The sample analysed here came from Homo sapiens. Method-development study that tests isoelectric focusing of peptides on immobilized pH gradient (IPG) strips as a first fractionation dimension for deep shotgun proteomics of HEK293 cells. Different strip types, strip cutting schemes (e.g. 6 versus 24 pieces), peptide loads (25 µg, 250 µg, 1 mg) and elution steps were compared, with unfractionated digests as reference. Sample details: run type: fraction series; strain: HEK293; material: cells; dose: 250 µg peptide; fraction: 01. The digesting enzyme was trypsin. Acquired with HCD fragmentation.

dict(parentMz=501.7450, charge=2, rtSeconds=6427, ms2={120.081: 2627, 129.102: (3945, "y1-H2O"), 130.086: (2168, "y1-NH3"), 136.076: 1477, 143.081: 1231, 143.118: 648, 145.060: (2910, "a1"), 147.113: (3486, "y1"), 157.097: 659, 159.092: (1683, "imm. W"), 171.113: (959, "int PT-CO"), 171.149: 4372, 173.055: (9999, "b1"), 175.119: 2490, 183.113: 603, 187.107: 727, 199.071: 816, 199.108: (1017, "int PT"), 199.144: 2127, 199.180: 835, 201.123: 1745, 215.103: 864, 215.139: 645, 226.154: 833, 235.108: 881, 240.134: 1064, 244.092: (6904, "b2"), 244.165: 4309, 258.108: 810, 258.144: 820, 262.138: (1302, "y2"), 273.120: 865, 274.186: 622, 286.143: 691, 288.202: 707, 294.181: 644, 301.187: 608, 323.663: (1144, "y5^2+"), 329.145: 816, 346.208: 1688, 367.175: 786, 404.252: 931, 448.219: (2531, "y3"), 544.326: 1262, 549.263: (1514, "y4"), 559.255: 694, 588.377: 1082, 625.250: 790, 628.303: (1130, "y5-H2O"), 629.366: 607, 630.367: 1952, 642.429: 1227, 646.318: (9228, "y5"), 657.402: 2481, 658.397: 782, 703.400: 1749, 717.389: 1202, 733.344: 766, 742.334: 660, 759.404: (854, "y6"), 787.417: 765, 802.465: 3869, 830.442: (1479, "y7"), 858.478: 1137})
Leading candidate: [+43.0058]-EALPTWDK (confidence 99%)
Modifications: carbamylation on the N-terminus
Elemental formula: C45H67N11O15
Calculated mass: 1001.4818 Da
Precursor mass error: -6.3 ppm
Measured neutral mass: 1001.475 Da
Order taken from the database: none